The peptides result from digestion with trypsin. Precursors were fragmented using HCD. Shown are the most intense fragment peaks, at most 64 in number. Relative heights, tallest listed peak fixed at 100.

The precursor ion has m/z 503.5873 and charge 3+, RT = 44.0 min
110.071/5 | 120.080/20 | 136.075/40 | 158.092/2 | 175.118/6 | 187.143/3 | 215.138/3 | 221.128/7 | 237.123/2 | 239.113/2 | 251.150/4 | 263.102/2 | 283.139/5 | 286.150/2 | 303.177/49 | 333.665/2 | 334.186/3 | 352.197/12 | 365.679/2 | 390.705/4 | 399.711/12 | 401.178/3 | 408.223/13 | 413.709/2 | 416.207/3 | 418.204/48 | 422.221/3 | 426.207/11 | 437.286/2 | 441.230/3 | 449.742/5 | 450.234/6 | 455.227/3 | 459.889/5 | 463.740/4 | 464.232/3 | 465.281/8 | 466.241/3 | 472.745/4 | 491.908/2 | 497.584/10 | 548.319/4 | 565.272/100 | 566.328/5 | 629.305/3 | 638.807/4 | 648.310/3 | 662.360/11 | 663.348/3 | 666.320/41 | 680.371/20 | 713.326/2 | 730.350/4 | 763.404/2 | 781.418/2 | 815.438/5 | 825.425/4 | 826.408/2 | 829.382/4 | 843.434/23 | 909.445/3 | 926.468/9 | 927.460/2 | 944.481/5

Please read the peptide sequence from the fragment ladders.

Neutral precursor mass: 1507.740 Da, from m/z 503.5873 at charge 3+.

From the C-terminus, the y series, with water plus one proton (19.018) as its origin:
y1 175.118: +156.100 = R
y ion 303.177: +128.059 = a gap that could be Q, or A + G
y ion 418.204: +115.027 = D
y ion 565.272: +147.068 = F
y ion 666.320: +101.048 = T
y ion 829.382: +163.062 = Y
Between the last y ion and the whole peptide (MH+): 679.37 = an unassigned stretch

The b series goes from the N-terminus, and its starting value is a proton (1.007):
b2 215.138: +214.131 = a gap that could be L/I + T
b3 352.197: +137.059 = H
b4 465.281: +113.084 = L/I
b5 566.328: +101.047 = T
b6 680.371: +114.043 = N
b7 843.434: +163.063 = Y
b8 944.481: +101.047 = T

From these steps alone: {214.131}HLTNYTFD{128.059}R. Each L may be isoleucine.

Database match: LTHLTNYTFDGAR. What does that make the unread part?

214.131 Da is LT, whose residues add up to 214.132.
128.059 Da is GA, whose residues add up to 128.059.
Whole peptide: calculated 1507.742 Da, measured 1507.740.

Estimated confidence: 99%
Peak labels:
175.118: y1 +R
303.177: y3 +GA
418.204: y4 +D
565.272: y5 +F
283.139: y5²⁺
666.320: y6 +T
333.665: y6²⁺
829.382: y7 +Y
215.138: b2 +LT
352.197: b3 +H
465.281: b4 +L
566.328: b5 +T
680.371: b6 +N
843.434: b7 +Y
422.221: b7²⁺
944.481: b8 +T
472.745: b8²⁺
158.092: y1-NH3
286.150: y3-NH3
401.178: y4-NH3
648.310: y6-H2O
638.807: y11-H2O²⁺
334.186: b3-H2O
548.319: b5-H2O
662.360: b6-H2O
663.348: b6-NH3
825.425: b7-H2O
826.408: b7-NH3
413.709: b7-NH3²⁺
926.468: b8-H2O
927.460: b8-NH3
463.740: b8-H2O²⁺
464.232: b8-NH3²⁺
187.143: a2
437.286: a4
815.438: a7
497.584: prec-H2O³⁺
239.113: internal TH
251.150: internal HL
263.102: internal FD
466.241: internal HLTN
110.071: imm(H)
120.080: imm(F)
136.075: imm(Y)